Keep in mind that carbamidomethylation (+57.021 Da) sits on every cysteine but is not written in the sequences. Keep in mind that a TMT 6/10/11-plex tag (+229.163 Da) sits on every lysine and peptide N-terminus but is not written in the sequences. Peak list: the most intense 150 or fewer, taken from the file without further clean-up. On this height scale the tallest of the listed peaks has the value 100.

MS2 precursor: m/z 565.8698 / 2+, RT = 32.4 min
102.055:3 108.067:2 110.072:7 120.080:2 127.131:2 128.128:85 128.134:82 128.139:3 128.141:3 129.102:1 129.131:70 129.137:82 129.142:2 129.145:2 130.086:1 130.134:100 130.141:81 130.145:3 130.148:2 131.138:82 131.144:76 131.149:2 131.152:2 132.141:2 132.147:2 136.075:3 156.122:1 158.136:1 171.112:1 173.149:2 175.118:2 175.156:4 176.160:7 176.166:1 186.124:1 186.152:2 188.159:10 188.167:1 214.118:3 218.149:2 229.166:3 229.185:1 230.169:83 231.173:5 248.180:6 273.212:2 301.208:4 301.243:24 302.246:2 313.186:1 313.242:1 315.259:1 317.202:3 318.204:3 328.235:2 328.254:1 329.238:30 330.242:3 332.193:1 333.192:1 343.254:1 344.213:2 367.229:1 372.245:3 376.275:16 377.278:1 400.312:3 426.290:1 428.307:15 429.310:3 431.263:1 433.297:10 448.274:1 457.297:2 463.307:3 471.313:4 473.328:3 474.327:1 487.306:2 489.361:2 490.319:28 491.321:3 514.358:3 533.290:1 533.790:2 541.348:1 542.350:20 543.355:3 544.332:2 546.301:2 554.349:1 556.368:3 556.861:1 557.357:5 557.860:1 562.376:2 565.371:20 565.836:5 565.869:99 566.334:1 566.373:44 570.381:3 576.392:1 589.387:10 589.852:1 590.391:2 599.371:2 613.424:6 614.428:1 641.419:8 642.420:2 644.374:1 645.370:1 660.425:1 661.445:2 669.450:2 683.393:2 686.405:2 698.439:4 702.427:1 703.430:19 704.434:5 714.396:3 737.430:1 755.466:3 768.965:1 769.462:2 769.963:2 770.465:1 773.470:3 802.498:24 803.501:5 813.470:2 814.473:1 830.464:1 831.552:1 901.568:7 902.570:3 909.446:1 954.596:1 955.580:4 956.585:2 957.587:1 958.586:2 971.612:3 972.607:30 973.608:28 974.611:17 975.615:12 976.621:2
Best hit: VVNVGGK
Match confidence: 99%
Lower-ranked matches: none found
PTMs: only the fixed ones | Monoisotopic mass: 1129.7225 Da | Error: +2.3 ppm | Explained intensity: 80% | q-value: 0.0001 | Protein: Ras-related protein Rab-4B (RAB4B, P61018) | Position in protein: 49-55 | Taxon: Homo sapiens | Neutral mass: 1129.725 Da | Order not fixed by the main ion series: none
Labelled peaks:
| m/z | ion |
|---|---|
| 127.131 | reporter ion |
| 128.128 | reporter ion |
| 128.134 | reporter ion |
| 128.139 | reporter ion |
| 128.141 | reporter ion |
| 129.131 | reporter ion |
| 129.137 | reporter ion |
| 129.142 | reporter ion |
| 129.145 | reporter ion |
| 130.134 | reporter ion |
| 130.141 | reporter ion |
| 130.145 | reporter ion |
| 130.148 | reporter ion |
| 131.138 | reporter ion |
| 131.144 | reporter ion |
| 131.149 | reporter ion |
| 131.152 | reporter ion |
| 186.124 | internal VN-CO |
| 214.118 | internal VN |
| 230.169 | whole tag |
| 231.173 | whole tag 13C |
| 301.243 | a1 |
| 302.246 | a1 13C |
| 313.186 | internal VNV |
| 329.238 | b1 |
| 330.242 | b1 13C |
| 376.275 | y1 |
| 377.278 | y1 13C |
| 400.312 | a2 |
| 428.307 | b2 |
| 429.310 | b2 13C |
| 433.297 | y2 |
| 490.319 | y3 |
| 491.321 | y3 13C |
| 514.358 | a3 |
| 542.350 | b3 |
| 543.355 | b3 13C |
| 556.861 | p-H2O 2+ |
| 557.357 | p-NH3 2+ |
| 557.860 | p-NH3 2+ 13C |
| 565.869 | p 2+ |
| 566.373 | p 2+ 13C |
| 589.387 | y4 |
| 590.391 | y4 13C |
| 613.424 | a4 |
| 614.428 | a4 13C |
| 641.419 | b4 |
| 642.420 | b4 13C |
| 686.405 | y5-NH3 |
| 698.439 | b5 |
| 703.430 | y5 |
| 704.434 | y5 13C |
| 755.466 | b6 |
| 802.498 | y6 |
| 803.501 | y6 13C |
Another precursor seems to contribute: AAVVVSK (2+, m/z 566.38): b2 372.245, y2 463.307, b3 471.313, y3 562.376, b4 570.381, y4 661.445, b5 669.450, y6 831.552

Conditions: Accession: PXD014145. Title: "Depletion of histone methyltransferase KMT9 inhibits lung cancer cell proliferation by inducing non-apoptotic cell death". The sample was obtained from Homo sapiens. Sample details: strain: A549; material: cells; time: 3 days after transfection; medium: DMEM with 10% fetal calf serum; mixed conditions: siControl and siKMT9alpha knock-down, 4 replicates each. Proteins were digested with trypsin. Instrument and fragmentation method: Q Exactive, HCD.